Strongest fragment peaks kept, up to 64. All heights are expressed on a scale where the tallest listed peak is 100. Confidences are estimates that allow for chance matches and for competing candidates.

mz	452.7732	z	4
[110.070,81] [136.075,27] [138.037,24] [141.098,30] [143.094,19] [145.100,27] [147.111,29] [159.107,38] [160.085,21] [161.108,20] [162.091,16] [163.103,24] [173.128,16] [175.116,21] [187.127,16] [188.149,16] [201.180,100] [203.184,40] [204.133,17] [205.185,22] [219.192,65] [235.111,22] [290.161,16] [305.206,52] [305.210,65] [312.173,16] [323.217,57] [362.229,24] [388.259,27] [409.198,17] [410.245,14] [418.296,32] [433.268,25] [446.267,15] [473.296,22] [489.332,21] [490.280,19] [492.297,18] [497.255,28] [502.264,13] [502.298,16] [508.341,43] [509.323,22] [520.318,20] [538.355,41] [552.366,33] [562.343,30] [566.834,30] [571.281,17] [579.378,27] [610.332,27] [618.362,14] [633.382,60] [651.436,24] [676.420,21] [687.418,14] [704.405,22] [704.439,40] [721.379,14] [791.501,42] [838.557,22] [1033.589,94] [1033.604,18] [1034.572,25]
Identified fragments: y2 +GK[iTRAQ8plex] 508.34, y3 +A 579.38, y4 +P 676.42, y5++ +V 388.26, b5++ 410.25, b7 +VD 1033.59, b8++ +V 566.83, y3-NH3 562.34, whole tag 305.21
Putative IDs:
1. [iTRAQ8plex]-RTGSIVDVPAGK[iTRAQ8plex] (strong, 90%)
PTMs: an iTRAQ 8-plex tag on the N-terminus and an iTRAQ 8-plex tag on K12 | Precursor error: -7.7 ppm | Matched intensity: 19% | Bonds covered: 5 of 11 | Order taken from the database: R1-I5, V6-D7, G11-K12

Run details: Species of origin: Arachis hypogaea. Conditions of this sample: run type: fraction series; material: shell; extract: high-pH reversed-phase peptide fraction; itraq channels: mixed treatment conditions. The proteins underwent trypsin digestion. Acquisition instrument: TripleTOF 5600.